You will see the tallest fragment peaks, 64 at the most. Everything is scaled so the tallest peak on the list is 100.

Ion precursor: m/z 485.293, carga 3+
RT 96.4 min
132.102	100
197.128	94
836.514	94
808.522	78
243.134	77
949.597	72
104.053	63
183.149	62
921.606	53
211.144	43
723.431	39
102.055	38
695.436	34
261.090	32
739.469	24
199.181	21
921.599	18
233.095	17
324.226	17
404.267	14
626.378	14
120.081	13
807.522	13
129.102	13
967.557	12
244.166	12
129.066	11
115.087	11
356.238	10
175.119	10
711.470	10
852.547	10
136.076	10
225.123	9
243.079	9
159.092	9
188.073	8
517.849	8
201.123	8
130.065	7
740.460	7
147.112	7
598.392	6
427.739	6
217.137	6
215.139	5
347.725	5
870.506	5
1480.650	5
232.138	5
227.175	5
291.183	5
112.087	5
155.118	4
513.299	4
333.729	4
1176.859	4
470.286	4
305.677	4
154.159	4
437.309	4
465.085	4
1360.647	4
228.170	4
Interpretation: RKPMILPIIMEI (almost certain)
Modified residues: none
Calculated monoisotopic mass: 1452.8560 Da
Bond coverage: 6 of 11
Source protein: Ribonuclease J (rnjB, A0A0B6APE1)
Precursor neutral mass: 1452.857 Da
What each peak is:
* 102.055 = imm. E
* 104.053 = imm. M
* 112.087 = imm. R-NH3
* 132.102 = y1
* 243.134 = y2-H2O
* 324.226 = int. ILP
* 437.309 = int. ILPI
* 513.299 = b4
* 626.378 = b5
* 711.470 = a6
* 739.469 = b6
* 808.522 = a7
* 836.514 = b7
* 921.606 = a8
* 949.597 = b8

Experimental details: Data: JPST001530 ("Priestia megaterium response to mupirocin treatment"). Organism: Priestia megaterium NBRC 15308 = ATCC 14581. Enzymatic digestion was performed using trypsin. Source instrument: Q Exactive.